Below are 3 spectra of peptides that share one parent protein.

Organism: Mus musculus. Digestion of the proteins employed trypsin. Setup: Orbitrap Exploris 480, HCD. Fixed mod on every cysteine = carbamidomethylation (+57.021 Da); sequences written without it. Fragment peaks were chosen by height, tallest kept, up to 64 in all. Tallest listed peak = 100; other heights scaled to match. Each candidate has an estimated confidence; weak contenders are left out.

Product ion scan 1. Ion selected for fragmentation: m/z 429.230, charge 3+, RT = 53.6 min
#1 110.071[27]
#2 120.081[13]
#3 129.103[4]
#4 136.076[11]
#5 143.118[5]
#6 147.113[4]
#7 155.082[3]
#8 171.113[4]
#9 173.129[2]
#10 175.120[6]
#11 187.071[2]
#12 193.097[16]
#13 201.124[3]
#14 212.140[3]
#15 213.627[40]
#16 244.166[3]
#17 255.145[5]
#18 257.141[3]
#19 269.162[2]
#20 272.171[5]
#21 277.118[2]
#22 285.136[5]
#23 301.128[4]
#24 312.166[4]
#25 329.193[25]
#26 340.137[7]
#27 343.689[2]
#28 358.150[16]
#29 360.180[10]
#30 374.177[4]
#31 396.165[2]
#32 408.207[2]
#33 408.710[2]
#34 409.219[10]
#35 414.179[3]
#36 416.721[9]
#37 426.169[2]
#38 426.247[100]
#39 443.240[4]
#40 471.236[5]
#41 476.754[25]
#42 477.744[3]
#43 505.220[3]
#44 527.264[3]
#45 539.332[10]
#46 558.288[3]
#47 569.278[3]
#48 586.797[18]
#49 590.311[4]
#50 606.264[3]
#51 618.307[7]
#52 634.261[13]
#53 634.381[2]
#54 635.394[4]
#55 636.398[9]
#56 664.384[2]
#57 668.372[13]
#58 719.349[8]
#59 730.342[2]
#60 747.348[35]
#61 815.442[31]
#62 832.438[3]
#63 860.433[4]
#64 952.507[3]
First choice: LGYHFELPGPR
P(correct): 99%
Explained peaks: 110.071 [imm. H], 120.081 [imm. F], 136.076 [imm. Y], 143.118 [a2], 155.082 [int PG], 171.113 [b2], 175.120 [y1], 213.627 [y4++], 255.145 [y2-NH3], 257.141 [int HF-CO], 272.171 [y2], 277.118 [int FE], 285.136 [int HF], 301.128 [int YH], 312.166 [y3-NH3], 329.193 [y3], 358.150 [int GYH], 374.177 [b6++], 396.165 [int HFE-H2O], 409.219 [y4-NH3], 414.179 [int HFE], 426.247 [y4], 443.240 [a4], 471.236 [b4], 476.754 [y8++], 505.220 [int GYHF], 527.264 [int HFEL], 539.332 [y5], 558.288 [y9++], 586.797 [y10++], 590.311 [a5], 618.307 [b5], 668.372 [y6], 719.349 [a6], 747.348 [b6], 815.442 [y7], 832.438 [a7], 860.433 [b7], 952.507 [y8]

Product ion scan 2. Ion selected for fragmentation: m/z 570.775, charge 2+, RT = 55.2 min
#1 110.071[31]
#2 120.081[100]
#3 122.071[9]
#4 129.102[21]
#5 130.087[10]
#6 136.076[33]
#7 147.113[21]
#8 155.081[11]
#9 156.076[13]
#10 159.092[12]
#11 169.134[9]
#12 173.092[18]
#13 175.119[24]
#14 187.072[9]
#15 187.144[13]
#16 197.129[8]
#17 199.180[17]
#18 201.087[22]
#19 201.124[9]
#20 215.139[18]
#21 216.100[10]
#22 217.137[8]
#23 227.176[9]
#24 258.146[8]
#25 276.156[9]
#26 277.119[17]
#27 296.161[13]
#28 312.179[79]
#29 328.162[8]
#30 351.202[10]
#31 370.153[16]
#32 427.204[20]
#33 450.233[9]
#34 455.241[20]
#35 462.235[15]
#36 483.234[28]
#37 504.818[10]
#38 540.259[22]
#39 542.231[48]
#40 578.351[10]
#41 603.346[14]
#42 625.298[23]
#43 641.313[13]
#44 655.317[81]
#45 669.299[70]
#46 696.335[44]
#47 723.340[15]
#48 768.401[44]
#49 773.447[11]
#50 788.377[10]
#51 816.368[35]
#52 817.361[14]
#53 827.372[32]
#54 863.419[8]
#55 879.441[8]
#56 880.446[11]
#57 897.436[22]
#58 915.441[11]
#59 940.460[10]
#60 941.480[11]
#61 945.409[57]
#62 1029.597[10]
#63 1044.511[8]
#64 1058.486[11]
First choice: EALMAYWEK
P(correct): 99%
Explained peaks: 129.102 [y1-H2O], 130.087 [y1-NH3], 136.076 [imm. Y], 147.113 [y1], 159.092 [imm. W], 173.092 [a2], 201.087 [b2], 258.146 [y2-H2O], 276.156 [y2], 296.161 [b3-H2O], 427.204 [b4-H2O], 462.235 [y3], 625.298 [y4], 696.335 [y5], 827.372 [y6], 940.460 [y7]

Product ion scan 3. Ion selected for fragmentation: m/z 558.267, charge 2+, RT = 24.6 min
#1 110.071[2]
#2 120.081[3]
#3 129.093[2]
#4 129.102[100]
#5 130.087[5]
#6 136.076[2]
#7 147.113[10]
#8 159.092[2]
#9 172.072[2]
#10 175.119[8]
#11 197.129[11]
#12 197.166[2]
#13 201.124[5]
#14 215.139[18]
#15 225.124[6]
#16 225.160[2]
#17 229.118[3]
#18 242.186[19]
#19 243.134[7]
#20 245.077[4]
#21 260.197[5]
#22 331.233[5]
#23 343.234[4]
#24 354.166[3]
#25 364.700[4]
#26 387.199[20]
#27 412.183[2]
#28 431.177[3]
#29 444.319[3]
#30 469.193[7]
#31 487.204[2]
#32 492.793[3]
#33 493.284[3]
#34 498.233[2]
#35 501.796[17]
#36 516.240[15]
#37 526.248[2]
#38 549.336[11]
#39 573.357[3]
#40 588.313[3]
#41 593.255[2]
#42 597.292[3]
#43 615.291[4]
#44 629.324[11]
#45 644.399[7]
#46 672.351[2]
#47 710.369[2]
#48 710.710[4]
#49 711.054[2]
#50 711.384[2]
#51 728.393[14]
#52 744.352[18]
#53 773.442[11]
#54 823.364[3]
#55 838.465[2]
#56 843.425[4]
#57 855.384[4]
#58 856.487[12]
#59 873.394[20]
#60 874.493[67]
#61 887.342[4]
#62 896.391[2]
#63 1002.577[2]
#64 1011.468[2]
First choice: ELEDIEPDR
P(correct): 99%
Explained peaks: 175.119 [y1], 215.139 [a2], 225.124 [b2-H2O], 243.134 [b2], 354.166 [b3-H2O], 387.199 [y3], 469.193 [b4-H2O], 487.204 [b4], 498.233 [y4-H2O], 516.240 [y4], 629.324 [y5], 744.352 [y6], 855.384 [y7-H2O], 873.394 [y7]
Probably mixed in: LKTEAEIALK (2+), giving 147.113 [y1], 242.186 [b2], 260.197 [y2], 331.233 [y3], 343.234 [b3], 444.319 [y4], 573.357 [y5], 644.399 [y6], 672.351 [b6], 773.442 [y7], 874.493 [y8], 1002.577 [y9]

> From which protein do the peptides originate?
Leiomodin-2 (Lmod2, Q3UHZ5).

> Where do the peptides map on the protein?
ELEDIEPDR (36-44), EALMAYWEK (67-75), LGYHFELPGPR (338-348).

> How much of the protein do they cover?
29 of 550 residues covered (5%).